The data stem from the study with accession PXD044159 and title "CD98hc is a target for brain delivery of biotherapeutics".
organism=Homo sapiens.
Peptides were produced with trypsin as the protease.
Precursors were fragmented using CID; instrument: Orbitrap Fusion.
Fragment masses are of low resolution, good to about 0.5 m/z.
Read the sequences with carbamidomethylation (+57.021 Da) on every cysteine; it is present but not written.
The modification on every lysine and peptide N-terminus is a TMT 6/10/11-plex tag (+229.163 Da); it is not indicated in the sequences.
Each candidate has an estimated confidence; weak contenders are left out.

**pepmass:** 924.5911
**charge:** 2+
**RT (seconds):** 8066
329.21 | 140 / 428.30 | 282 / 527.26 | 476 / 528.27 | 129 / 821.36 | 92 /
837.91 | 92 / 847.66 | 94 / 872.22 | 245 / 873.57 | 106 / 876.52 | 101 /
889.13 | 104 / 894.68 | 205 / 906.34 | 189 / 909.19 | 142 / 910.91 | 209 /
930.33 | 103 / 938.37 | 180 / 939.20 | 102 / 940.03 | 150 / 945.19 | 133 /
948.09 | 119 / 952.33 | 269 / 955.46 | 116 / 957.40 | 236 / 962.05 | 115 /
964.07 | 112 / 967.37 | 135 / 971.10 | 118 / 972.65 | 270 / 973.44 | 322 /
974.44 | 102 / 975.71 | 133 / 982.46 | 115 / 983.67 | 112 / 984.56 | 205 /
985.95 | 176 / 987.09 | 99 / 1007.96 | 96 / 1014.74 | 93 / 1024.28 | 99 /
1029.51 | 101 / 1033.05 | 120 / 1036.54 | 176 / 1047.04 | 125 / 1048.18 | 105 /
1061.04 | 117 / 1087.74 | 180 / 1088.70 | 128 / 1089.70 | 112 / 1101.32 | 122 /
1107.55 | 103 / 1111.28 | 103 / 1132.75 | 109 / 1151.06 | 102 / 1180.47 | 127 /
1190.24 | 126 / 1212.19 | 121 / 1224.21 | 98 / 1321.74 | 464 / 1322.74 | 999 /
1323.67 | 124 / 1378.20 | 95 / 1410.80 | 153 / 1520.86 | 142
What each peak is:
* 873.57 = y6
* 972.65 = y7 +V
* 1087.74 = y8 +D
* 1321.74 = y10 +PH
* 329.21 = b1 +V
* 428.30 = b2 +V
* 527.26 = b3 +V
* 876.52 = b6 +PHD
* 975.71 = b7 +V
* 528.27 = b3 iso1
* 1088.70 = y8 iso1
Peptide: VVVPHDVGLTILK
P(correct): 0.99
Other possibilities: nothing close
Mods: only the fixed ones | Chemical formula: C81[13C]8H152N18[15N]2O21 | Share of listed intensity explained: 23% | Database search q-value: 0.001 | From protein: Heat shock 70 kDa protein 12B (HSPA12B, Q96MM6) | Location: 510-522 | Organism: Homo sapiens | Precursor neutral mass: 1847.168 Da | Stretches of unproven order: P4-H5, G8-K13